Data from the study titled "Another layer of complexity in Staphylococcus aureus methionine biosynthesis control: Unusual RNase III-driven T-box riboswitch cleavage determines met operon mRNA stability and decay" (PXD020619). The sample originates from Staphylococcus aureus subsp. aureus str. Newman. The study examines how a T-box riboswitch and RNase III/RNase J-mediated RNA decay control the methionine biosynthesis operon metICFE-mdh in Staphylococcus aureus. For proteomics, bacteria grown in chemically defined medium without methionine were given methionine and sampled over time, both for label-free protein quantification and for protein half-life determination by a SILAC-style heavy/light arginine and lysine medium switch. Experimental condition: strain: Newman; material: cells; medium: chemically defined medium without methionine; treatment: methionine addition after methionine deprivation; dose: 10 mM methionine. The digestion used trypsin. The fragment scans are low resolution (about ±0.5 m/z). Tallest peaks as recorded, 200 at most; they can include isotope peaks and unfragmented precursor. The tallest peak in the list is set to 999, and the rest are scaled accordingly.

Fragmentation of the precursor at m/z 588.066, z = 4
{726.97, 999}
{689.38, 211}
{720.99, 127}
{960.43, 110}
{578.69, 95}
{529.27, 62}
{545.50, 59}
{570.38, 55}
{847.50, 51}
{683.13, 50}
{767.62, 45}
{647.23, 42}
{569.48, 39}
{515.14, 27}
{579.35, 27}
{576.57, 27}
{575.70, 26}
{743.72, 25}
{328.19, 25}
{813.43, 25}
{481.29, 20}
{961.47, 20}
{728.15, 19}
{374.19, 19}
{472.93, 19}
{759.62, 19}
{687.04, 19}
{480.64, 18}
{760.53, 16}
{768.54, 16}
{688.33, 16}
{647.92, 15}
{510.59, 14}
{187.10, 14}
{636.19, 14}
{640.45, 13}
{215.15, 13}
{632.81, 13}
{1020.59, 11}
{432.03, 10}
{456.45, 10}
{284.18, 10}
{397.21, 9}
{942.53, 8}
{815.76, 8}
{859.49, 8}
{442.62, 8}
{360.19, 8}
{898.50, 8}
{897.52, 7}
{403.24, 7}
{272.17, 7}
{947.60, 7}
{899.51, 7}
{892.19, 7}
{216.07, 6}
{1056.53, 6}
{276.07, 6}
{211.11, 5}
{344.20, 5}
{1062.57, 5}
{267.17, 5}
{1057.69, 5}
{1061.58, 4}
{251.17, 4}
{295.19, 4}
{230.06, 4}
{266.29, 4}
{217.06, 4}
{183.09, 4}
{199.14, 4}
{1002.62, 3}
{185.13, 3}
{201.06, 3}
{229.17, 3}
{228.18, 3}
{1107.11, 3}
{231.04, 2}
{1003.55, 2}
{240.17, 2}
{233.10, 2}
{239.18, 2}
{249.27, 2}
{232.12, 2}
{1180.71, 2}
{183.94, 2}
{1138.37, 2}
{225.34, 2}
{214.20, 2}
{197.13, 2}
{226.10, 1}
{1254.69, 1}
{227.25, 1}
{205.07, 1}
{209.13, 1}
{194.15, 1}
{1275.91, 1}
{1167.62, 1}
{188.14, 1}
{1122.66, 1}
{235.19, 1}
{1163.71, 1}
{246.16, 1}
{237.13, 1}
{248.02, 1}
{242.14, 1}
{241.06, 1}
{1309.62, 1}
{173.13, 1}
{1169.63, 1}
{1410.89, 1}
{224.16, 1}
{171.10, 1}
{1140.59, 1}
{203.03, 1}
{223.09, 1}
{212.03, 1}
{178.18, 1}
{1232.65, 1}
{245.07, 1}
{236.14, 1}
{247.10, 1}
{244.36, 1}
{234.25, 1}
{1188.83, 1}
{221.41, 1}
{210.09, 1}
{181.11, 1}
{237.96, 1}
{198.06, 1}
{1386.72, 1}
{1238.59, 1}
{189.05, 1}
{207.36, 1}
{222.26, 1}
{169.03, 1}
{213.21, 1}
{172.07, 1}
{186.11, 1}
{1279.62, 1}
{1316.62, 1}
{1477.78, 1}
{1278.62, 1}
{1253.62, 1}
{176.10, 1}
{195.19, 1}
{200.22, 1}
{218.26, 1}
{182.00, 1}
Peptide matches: unknown